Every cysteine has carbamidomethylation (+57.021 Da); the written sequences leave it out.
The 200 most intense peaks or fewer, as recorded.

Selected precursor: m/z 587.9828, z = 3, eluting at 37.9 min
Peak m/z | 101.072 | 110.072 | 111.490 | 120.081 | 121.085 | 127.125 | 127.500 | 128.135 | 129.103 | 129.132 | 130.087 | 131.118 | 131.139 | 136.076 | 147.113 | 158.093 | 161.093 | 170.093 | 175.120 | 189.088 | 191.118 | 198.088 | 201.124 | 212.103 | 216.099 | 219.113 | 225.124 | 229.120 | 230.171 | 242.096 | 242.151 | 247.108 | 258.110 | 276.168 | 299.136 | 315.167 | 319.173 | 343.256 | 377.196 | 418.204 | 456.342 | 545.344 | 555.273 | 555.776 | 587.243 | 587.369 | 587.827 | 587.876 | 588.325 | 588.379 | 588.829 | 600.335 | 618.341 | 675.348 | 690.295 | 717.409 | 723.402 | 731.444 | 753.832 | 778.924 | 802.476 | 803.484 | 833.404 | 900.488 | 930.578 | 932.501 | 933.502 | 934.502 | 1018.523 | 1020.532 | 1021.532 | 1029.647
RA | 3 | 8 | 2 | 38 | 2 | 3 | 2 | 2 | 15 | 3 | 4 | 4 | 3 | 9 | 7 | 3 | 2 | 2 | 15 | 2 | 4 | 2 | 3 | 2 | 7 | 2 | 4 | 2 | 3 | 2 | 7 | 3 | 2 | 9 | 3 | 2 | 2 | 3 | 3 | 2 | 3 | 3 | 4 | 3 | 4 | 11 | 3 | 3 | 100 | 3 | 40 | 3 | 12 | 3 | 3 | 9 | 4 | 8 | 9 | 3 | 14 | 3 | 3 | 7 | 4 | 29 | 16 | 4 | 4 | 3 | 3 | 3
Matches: {"TSQETADVKASVLLGSR": "99%"}
Monoisotopic mass: 1760.9268 Da; Error: -0.2 ppm; Backbone bonds with an ion: 9 of 16; From protein: Nuclear pore complex protein Nup93 (NUP93, Q8N1F7); Position in protein: 51-67; Species: Homo sapiens
Fragment assignments:
- y1, 175.120
- y3, 319.173
- y5, 545.344
- y7, 731.444
- y8, 802.476
- y9, 930.578
- y10, 1029.647
- y14++, 723.402
- b2, 189.088
- y1-NH3, 158.093
- y15-NH3++, 778.924
- b3-H2O, 299.136
- a2, 161.093
- Imm-Q, 101.072
- y8 M+1, 803.484

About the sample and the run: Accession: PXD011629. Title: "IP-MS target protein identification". Sample conditions: material: SDS-PAGE gel band of immunoprecipitate; treatment: immunoprecipitation with monoclonal antibody; extract: antibody pull-down, in-gel digest. Protease used: trypsin. Precursors were fragmented using HCD.